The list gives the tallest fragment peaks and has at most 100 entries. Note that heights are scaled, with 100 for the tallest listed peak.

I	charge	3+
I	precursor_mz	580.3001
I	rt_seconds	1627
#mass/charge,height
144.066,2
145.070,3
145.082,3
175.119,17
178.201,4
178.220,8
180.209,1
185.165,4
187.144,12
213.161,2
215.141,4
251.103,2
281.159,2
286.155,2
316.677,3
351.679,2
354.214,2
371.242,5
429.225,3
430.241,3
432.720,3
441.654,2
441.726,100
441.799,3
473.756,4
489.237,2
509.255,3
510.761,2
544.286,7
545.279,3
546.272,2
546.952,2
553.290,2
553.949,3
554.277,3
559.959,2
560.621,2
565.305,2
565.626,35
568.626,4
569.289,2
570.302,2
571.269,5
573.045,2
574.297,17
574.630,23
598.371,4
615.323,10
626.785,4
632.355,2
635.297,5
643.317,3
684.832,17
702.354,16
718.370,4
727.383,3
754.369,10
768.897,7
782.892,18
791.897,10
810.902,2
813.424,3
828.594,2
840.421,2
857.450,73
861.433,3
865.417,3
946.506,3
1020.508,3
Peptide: TLRVQGSDYSATRER
ID confidence: 0.99
Modified residues: none
Chemical formula: C71H119N25O26
Intensity explained: 74%
Order not shown by the fragments: T1-L2, G6-D8, T12-R13
Fragment annotation:
- 175.12: y1
- 187.14: a2
- 215.14: b2
- 251.10: int. YS
- 281.16: y4²⁺
- 286.16: y2-H2O
- 316.68: y5²⁺
- 351.68: y6-NH3²⁺
- 354.21: b3-NH3
- 371.24: b3
- 429.23: b8²⁺
- 432.72: y7-H2O²⁺
- 441.73: y7²⁺
- 510.76: b9²⁺
- 544.29: y4-NH3
- 545.28: b10-H2O²⁺
- 554.28: b10²⁺
- 571.27: y10²⁺
- 574.30: precursor-H2O³⁺
- 574.63: precursor-NH3³⁺
- 598.37: b5
- 615.32: y5-NH3
- 626.79: y11-NH3²⁺
- 632.36: y5
- 635.30: y11²⁺
- 684.83: y12²⁺
- 702.35: y6-NH3
- 718.37: b13²⁺
- 754.37: y13-NH3²⁺
- 782.89: b14²⁺
- 810.90: y14-NH3²⁺
- 840.42: b8-NH3
- 857.45: b8
- 865.42: y7-NH3
- 1020.51: b9

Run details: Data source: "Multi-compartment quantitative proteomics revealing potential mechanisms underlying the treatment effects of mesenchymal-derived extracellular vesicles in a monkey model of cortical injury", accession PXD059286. The sample was taken from Macaca mulatta. Conditions of this sample: material: depleted plasma; health: cortical injury of primary motor cortex; time: 14 days after injury (before second infusion). The peptides come from proteins digested with trypsin. Instrument: Orbitrap Fusion Lumos, HCD.